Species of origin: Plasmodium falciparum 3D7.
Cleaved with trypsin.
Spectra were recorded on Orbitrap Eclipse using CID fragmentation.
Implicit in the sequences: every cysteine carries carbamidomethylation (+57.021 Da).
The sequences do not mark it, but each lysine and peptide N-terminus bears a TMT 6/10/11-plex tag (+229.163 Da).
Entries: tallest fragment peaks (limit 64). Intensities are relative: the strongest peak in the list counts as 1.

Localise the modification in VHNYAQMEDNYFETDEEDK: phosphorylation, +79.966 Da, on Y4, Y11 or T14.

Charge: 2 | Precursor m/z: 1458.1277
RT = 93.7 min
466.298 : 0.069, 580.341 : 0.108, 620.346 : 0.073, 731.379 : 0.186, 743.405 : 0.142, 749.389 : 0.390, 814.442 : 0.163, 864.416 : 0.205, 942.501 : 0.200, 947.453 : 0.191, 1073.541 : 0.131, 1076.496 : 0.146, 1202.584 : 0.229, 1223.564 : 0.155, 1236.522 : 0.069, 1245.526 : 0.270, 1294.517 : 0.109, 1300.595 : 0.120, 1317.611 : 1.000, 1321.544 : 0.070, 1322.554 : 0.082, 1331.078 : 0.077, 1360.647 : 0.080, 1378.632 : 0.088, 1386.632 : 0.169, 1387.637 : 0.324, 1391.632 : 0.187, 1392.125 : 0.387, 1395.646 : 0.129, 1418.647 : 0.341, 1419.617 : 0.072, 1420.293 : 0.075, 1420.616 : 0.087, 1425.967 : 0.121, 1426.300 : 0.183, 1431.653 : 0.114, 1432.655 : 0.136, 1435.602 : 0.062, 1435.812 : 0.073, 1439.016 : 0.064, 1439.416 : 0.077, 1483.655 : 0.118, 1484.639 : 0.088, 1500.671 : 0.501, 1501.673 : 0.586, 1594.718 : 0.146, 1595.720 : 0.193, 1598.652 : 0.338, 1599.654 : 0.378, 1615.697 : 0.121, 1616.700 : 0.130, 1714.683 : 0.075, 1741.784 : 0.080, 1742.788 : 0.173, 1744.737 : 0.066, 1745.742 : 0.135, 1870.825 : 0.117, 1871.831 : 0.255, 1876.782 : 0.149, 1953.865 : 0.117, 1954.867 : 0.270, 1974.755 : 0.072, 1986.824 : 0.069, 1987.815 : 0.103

The modification sits at T14, so the peptide is VHNYAQMEDNYFET[Phospho]DEEDK. Fits T14, not Y11: b_11 at 1594.718, b_12 at 1741.784 and b_13 at 1870.825. The modification must be on T14, not on Y4, to fit b_8 at 1202.584, b_9 at 1317.611 and y_10 at 1598.652.

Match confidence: 99%
Identified fragments:
b_2	466.30
b_3	580.34
y_3	620.35
y_4-H2O	731.38
b_4	743.41
y_4	749.39
b_5	814.44
y_5	864.42
b_6	942.50
y_6-H3PO4	947.45
b_7	1073.54
y_7-H3PO4	1076.50
b_8	1202.58
y_8-H3PO4	1223.56
b_9-NH3	1300.60
b_9	1317.61
y_8	1321.54
y_8 M+1	1322.55
y_9-H3PO4	1386.63
b_10	1431.65
b_10 M+1	1432.66
y_10-H3PO4	1500.67
y_10-H3PO4 M+1	1501.67
b_11	1594.72
b_11 M+1	1595.72
y_10	1598.65
y_10 M+1	1599.65
y_11-H3PO4	1615.70
y_11-H3PO4 M+1	1616.70
b_12	1741.78
y_12-H3PO4	1744.74
y_12-H3PO4 M+1	1745.74
b_13	1870.83
b_13 M+1	1871.83
b_14-H3PO4	1953.87
b_14-H3PO4 M+1	1954.87